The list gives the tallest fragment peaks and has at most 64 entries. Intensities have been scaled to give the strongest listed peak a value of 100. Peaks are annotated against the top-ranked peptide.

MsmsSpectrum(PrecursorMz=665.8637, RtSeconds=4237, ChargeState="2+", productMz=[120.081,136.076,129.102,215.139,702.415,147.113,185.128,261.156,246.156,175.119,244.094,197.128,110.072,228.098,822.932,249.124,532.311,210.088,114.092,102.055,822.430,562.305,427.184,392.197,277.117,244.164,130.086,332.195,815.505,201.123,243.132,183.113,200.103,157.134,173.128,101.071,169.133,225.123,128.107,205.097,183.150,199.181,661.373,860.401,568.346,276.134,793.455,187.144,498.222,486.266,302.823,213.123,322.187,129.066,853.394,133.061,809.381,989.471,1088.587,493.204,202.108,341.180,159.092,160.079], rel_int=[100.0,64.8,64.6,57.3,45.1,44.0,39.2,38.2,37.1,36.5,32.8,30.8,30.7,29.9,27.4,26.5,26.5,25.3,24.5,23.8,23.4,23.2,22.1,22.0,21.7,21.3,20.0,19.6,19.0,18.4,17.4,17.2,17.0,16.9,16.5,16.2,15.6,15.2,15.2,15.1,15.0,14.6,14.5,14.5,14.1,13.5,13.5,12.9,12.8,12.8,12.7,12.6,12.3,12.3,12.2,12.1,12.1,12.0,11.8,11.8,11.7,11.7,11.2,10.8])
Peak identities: y1+ (147.113); y3+ (261.156); y4+ (332.195); y6+ (532.311); y8+ (702.415); y9+ (815.505); y12+ (1088.587); b2+ (243.132); y1-H2O+ (129.102); y1-NH3+ (130.086); b2-H2O+ (225.123); b4-H2O+ (427.184); b5-H2O+ (498.222); a1+ (102.055); a2+ (215.139)
Possible identities:
* ELSDALGISIAGGK [99%]
Mods: none; Chemical formula: C57H99N15O21; Theoretical neutral mass: 1329.7140 Da; Matched intensity: 29%; Bond coverage: 7 of 13; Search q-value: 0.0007; Protein match: InaD-like protein (Patj, Q63ZW7); Organism: Mus musculus; Order taken from the database: E1-L2, S3-A5, G7-I8, S9-I10

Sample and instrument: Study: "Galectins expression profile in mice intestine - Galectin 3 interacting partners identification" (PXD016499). The specimen is from Mus musculus. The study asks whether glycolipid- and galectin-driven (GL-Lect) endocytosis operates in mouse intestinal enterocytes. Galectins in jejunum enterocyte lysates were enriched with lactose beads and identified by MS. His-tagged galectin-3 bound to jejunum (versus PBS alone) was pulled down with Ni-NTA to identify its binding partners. Recorded for this sample: strain: C57BL/6; material: jejunum enterocytes. The protein sample was treated with trypsin for digestion. Ion dissociation was performed by HCD.